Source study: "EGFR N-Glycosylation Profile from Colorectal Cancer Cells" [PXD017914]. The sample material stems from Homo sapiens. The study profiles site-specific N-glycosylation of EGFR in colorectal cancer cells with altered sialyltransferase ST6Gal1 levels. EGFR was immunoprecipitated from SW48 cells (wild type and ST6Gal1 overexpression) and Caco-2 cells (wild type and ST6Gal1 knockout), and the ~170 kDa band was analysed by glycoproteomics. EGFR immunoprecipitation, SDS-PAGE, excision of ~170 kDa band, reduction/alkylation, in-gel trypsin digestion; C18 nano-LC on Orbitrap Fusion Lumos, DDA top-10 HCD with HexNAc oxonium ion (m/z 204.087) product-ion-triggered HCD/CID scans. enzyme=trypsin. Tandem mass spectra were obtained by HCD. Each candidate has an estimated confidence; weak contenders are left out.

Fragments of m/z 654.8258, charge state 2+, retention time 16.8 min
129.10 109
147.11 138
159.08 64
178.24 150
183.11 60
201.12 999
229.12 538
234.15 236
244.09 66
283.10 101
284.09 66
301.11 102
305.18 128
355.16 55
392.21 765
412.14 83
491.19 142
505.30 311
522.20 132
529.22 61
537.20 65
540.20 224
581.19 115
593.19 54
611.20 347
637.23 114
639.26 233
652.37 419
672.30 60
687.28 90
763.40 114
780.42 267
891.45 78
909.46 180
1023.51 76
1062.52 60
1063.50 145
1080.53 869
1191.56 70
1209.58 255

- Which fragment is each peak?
    147.11 y1
  234.15 y2
  305.18 y3
  392.21 y4
  505.30 y5
  652.37 y6
  780.42 y7
  909.46 y8
  1023.51 y9
  1080.53 y10
  1209.58 y11
  229.12 b2
  529.22 b5
  129.10 y1-H2O
  763.40 y7-NH3
  891.45 y8-H2O
  1062.52 y10-H2O
  1063.50 y10-NH3
  1191.56 y11-H2O
  201.12 a2
  159.08 internal SA
  244.09 internal NE
  283.10 internal EGN-H2O
  301.11 internal EGN

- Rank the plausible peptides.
  VEGNEQFISASK (almost certain, 99%)

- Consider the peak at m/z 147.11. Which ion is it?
  The ion observed at m/z 147.11 is y1. It represents the last residue (K), charge 1+.